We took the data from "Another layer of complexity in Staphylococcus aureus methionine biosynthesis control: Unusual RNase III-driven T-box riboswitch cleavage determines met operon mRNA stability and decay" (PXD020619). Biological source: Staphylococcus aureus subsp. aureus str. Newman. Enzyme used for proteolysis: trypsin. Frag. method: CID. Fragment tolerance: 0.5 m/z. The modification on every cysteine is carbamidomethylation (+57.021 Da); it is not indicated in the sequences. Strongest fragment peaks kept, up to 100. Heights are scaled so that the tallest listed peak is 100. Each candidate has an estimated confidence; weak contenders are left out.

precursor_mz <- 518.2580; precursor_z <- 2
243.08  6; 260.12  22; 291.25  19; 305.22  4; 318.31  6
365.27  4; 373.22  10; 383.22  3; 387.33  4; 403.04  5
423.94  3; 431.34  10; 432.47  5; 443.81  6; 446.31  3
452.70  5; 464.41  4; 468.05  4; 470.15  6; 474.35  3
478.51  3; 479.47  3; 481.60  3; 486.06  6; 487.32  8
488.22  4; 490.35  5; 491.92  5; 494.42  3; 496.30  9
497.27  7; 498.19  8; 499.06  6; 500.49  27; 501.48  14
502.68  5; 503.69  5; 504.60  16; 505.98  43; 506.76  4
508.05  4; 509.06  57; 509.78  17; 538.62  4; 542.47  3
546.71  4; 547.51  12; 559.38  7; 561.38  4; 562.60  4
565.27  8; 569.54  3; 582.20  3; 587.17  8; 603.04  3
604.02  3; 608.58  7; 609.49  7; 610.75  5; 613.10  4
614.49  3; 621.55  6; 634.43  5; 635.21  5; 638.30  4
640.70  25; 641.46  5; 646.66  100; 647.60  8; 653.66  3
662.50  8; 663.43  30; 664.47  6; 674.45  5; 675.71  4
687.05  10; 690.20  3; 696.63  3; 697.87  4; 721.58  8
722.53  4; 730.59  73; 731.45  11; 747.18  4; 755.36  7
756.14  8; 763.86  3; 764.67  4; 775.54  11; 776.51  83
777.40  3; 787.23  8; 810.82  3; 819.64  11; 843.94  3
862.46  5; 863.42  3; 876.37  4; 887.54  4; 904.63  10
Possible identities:
1) MQLFETMK[+8.0142]	very likely, 90%
Modified residues: a heavy SILAC label on K8; Theoretical neutral mass: 1034.5020 Da; Backbone bonds with an ion: 4 of 7; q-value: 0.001; Source protein: 4-amino-4-deoxychorismate lyase (pabC, A0A0H3KBG6); Neutral mass: 1034.501 Da
Assignments: 243.08 is b2-NH3+; 260.12 is b2+; 373.22 is b3+; 387.33 is y3+; 509.06 is precursor-H2O++; 663.43 is y5+; 664.47 is y5+ M+1; 776.51 is y6+; 777.40 is y6+ M+1; 887.54 is y7-NH3+; 904.63 is y7+